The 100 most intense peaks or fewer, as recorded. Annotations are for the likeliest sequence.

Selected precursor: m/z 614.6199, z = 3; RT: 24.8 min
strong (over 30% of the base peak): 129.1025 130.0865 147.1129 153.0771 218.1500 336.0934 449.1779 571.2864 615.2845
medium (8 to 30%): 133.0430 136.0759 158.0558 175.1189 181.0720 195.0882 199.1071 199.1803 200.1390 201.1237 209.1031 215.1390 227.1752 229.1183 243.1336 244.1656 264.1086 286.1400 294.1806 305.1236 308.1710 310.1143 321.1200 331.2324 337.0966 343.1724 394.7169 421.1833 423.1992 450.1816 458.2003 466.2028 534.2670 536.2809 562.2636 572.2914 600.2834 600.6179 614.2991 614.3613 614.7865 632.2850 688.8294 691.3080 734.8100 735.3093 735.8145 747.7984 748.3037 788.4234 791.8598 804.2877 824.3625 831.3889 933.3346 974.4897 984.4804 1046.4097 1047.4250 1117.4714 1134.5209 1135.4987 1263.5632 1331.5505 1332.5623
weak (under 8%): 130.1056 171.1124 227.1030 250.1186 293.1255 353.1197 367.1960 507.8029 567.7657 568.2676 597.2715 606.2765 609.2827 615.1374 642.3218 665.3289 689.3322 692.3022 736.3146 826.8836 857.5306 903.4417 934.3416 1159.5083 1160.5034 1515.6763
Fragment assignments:
- y1 +K, 147.11
- y2 +A, 218.15
- y3 +L, 331.23
- y7, 788.42
- y7^2, 394.72
- y9 +AD, 974.49
- y10 +C[Carbamidomethyl], 1134.52
- y10^2, 567.77
- y11 +E, 1263.56
- y11^2, 632.29
- y12^2 +L, 688.83
- y15^2 +GDL, 831.39
- b1 +[Carbamyl]-H, 181.07
- b3 +GD, 353.12
- b4 +L, 466.20
- y1-H2O, 129.10
- y1-NH3, 130.09
- y2-H2O, 200.14
- y2-NH3, 201.12
- b13-NH3^2, 747.80
- a1, 153.08
- GDL internal, 286.14
- DRA internal, 343.17
- ADDR internal, 458.20
- immonium C(cam), 133.04
- y1-H2O 13C, 130.11
- y10^2 13C, 568.27
- y12^2 13C, 689.33
- b13-NH3^2 13C, 748.30
Proposed peptide: [Carbamyl]-HGDLLEC[Carbamidomethyl]ADDRADLAK, near certain, 99%
Chemical formula: C74H120N24O29S; Theoretical neutral mass: 1840.8374 Da; Mass error: +0.3 ppm; Cleavages seen: 10 of 15; Protein: Albumin (ALB, P02768); Residues: 271-286; Taxon: Homo sapiens; Observed mass: 1840.838 Da; Stretches of unproven order: G2-D3, A8-D9, D10-D13

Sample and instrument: Organism of origin: Homo sapiens. Sample details: material: lung tissue; clinical group: adjacent non-tumor lung; method: label-free LC-MS/MS, Q Exactive, basic reversed-phase fractionation; fraction: bRPLC fraction 01. Fragmentation type: HCD.